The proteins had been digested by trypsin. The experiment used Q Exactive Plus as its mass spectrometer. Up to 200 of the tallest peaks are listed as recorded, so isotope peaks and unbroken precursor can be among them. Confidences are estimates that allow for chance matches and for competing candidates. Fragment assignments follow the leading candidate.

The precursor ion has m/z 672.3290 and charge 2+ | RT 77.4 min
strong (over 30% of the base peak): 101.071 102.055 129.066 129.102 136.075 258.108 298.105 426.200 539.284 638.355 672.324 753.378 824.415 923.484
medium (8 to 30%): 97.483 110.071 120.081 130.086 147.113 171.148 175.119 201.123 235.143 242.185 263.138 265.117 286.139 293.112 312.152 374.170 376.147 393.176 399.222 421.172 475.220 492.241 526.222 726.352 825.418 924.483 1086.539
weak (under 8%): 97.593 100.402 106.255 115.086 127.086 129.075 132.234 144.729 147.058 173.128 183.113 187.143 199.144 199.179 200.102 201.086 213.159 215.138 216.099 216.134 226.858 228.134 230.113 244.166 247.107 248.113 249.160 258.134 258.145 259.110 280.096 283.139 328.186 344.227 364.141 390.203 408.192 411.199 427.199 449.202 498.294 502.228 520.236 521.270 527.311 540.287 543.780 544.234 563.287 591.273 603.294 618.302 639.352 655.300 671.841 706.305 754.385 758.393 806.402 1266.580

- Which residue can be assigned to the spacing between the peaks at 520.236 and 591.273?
  The interval measures 71.037 and matches alanine (A), residue mass 71.037.

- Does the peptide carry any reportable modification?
  Yes. Mods: trioxidation on C11.

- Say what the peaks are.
  147.11 y1, 298.11 y2, 426.20 y3, 539.28 y4, 638.36 y5, 753.38 y6, 824.42 y7, 923.48 y8, 1086.54 y9, 543.78 y9++, 129.07 b2, 258.11 b3, 421.17 b4, 520.24 b5, 591.27 b6, 706.31 b7, 129.10 y1-H2O, 130.09 y1-NH3, 280.10 y2-H2O, 408.19 y3-H2O, 521.27 y4-H2O, 806.40 y7-H2O, 502.23 b5-H2O, 101.07 a2, 230.11 a3, 393.18 a4, 492.24 a5, 672.32 p++, 201.09 internal AE, 213.16 internal VL, 235.14 internal YV-CO, 242.19 internal LK, 263.14 internal YV, 265.12 internal EY-CO, 286.14 internal VAD, 293.11 internal EY, 328.19 internal DVL, 399.22 internal ADVL, 449.20 internal YVAD, 102.06 E immonium, 136.08 Y immonium, 259.11 b3 M+1, 427.20 y3 M+1, 540.29 y4 M+1, 754.39 y6 M+1, 825.42 y7 M+1, 924.48 y8 M+1

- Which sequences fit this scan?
  GAEYVADVLKC[Trioxidation]K (probable)

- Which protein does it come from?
  Scinderin (Scin, Q60604), residues 565 to 576.

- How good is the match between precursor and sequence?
  The deviation from the calculated m/z of 672.3292 is -0.3 ppm.

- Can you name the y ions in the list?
  y1, y2, y3, y4, y5, y6, y7, y8 and y9.